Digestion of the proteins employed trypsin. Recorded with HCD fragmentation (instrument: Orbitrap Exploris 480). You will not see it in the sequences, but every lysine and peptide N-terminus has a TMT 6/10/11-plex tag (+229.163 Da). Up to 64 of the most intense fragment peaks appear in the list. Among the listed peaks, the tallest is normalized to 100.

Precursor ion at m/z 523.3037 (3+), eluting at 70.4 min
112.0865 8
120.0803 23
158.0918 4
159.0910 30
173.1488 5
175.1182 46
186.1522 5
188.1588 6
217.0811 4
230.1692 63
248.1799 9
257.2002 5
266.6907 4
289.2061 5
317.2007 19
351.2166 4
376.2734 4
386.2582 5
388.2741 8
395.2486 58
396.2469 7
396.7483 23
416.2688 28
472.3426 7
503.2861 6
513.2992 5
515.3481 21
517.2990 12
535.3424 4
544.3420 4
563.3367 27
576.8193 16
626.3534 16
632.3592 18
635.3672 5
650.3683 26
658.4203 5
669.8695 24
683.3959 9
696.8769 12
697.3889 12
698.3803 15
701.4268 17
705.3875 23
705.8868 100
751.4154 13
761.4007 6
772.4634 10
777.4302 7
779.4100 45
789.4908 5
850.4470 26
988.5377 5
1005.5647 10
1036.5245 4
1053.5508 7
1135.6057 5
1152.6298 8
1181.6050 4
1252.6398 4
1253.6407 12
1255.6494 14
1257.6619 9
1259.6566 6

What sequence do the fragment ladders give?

The neutral mass is 1566.889 Da for the 3+ precursor at m/z 523.3037.

From a start of water plus a proton (19.018), the y ions read from the C-terminal end:
y1 175.1182: +156.1004 = R
y? 789.4908: +614.3726 = residues left unassigned
y? 1005.5647: +216.0739 = possibly C + L/I, or D + T, or E + S (order not shown)
y? 1152.6298: +147.0651 = F
Subtract the last y ion from the whole peptide (MH+): 415.27 = possibly S + V, after taking off the terminal +229.16 (order not shown)

Take a proton (1.007) as the start and read the b series from the N-terminus:
b1 317.2007: +316.1934 = S with the terminal +229.16
b2 416.2688: +99.0681 = V
b3 563.3367: +147.0679 = F
b4 650.3683: +87.0316 = S
b5 779.4100: +129.0417 = E
b6 850.4470: +71.0370 = A
b7 1036.5245: +186.0775 = W
The gap from the last b ion to the whole peptide (MH+, less water) is 513.36, which corresponds to possibly K(+229.16) + R (order not shown)

b 1036.5245 plus y 175.1182 differs from the neutral mass plus two protons by 357.26 = K(+229.16)

Spectrum assigned to SVFSEAWKR (calc. 1566.892 Da).

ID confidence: secure
Peak identities: [(112.09, "immonium R-NH3"), (120.08, "immonium F"), (158.09, "y(1)-NH3"), (159.09, "immonium W"), (175.12, "y(1)"), (217.08, "internal SE"), (230.17, "whole tag"), (266.69, "y(2)++"), (289.21, "a(1)"), (317.20, "b(1)"), (351.22, "y(3)-NH3++"), (388.27, "a(2)"), (395.25, "y(4)++"), (416.27, "b(2)"), (503.29, "y(6)++"), (515.35, "y(2)-NH3"), (517.30, "precursor-H2O+++"), (535.34, "a(3)"), (544.34, "internal WK"), (563.34, "b(3)"), (576.82, "y(7)++"), (626.35, "y(8)++"), (632.36, "b(4)-H2O"), (650.37, "b(4)"), (697.39, "b(8)++"), (701.43, "y(3)-NH3"), (751.42, "a(5)"), (761.40, "b(5)-H2O"), (772.46, "y(4)-NH3"), (779.41, "b(5)"), (789.49, "y(4)"), (850.45, "b(6)"), (988.54, "y(6)-NH3"), (1005.56, "y(6)"), (1036.52, "b(7)"), (1135.61, "y(7)-NH3"), (1152.63, "y(7)")]